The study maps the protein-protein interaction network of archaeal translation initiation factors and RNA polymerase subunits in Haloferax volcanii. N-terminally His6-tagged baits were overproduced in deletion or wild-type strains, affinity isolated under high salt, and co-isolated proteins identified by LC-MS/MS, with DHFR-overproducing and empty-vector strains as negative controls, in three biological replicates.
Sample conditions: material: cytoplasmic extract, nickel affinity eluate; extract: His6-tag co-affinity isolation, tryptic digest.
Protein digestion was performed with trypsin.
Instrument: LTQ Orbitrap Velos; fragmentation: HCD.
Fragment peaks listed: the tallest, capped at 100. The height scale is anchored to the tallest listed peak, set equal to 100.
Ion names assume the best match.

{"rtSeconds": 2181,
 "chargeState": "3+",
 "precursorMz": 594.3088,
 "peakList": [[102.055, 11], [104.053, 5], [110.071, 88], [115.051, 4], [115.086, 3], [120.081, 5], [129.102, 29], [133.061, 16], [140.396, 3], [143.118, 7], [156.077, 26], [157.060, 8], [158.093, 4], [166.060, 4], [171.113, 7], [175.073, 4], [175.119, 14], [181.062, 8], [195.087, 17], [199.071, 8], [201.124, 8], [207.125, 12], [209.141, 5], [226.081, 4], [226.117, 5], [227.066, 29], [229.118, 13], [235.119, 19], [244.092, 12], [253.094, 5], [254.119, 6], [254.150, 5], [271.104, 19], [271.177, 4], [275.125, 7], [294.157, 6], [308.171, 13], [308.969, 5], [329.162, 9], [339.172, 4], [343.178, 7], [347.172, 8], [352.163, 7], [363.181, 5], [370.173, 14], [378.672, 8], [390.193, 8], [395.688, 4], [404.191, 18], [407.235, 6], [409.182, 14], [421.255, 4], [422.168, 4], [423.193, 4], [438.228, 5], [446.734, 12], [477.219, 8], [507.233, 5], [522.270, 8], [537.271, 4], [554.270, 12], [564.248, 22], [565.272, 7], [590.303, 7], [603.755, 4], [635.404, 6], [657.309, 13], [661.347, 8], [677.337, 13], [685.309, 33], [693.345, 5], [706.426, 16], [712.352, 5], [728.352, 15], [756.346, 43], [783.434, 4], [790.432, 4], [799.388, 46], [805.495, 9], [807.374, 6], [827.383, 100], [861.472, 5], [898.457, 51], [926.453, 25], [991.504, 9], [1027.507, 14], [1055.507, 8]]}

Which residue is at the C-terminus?
Histidine [H].

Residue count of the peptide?
16 residues.

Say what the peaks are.
- immonium H, 110.071
- y1+, 156.077
- y5+, 564.248
- y2+, 271.104
- b7++, 404.191
- y3+, 370.173
- internal GHVD, 409.182
- internal IGH, 308.171
- y6+, 677.337
- b9+, 991.504
- b6++, 347.172
- internal PHQN, 477.219
- b5+, 565.272
- internal PHQNL, 590.303
- y3-H2O+, 352.163
- internal GHV, 294.157
- b7+, 807.374
- y4++, 254.119
- y2-H2O+, 253.094
- y4+, 507.233
- a2+, 175.073
- internal IIGH, 421.255
- y7+, 790.432
- y6++, 339.172

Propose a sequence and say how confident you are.
SDKPHQNLAIIGHVDH, very strong, 99%

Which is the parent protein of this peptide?
Elongation factor 1-alpha (tuf, A0A6C0USX6), residues 2 to 17; the same sequence is also encoded elsewhere (other genes: 1).

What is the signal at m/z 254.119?
The ion y4++ gives the peak at m/z 254.119; it corresponds to the last 4 residues (HVDH), charge 2+.

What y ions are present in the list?
y1, y2, y3, y4, y5, y6 and y7.